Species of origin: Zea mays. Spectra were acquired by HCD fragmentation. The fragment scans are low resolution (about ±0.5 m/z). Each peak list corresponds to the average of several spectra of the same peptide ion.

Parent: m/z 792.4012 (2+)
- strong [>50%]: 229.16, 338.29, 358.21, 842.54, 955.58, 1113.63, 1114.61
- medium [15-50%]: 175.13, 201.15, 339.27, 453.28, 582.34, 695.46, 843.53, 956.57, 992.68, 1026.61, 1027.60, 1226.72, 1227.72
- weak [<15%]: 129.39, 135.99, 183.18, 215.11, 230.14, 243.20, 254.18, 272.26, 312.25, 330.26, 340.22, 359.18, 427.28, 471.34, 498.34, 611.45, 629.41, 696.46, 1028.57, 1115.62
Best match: LDELSALFLEDYR
Confidence in the match: very strong
Modifications: none | Intensity explained: 82% | Bonds covered: 10 of 12 | Residues the ladder does not order: L1-D2, E10-D11
Peak labels: 175.13 is y1 | 338.29 is y2 | 582.34 is y4 | 695.46 is y5 | 842.54 is y6 | 955.58 is y7 | 1026.61 is y8 | 1113.63 is y9 | 1226.72 is y10 | 229.16 is b2 | 358.21 is b3 | 471.34 is b4 | 629.41 is b6 | 611.45 is b6-H2O | 201.15 is a2 | 330.26 is a3 | 453.28 is y3 or b4-H2O | 135.99 is immonium Y | 359.18 is b3 isotope | 696.46 is y5 isotope | 843.53 is y6 isotope | 956.57 is y7 isotope | 1027.60 is y8 isotope | 1114.61 is y9 isotope | 1227.72 is y10 isotope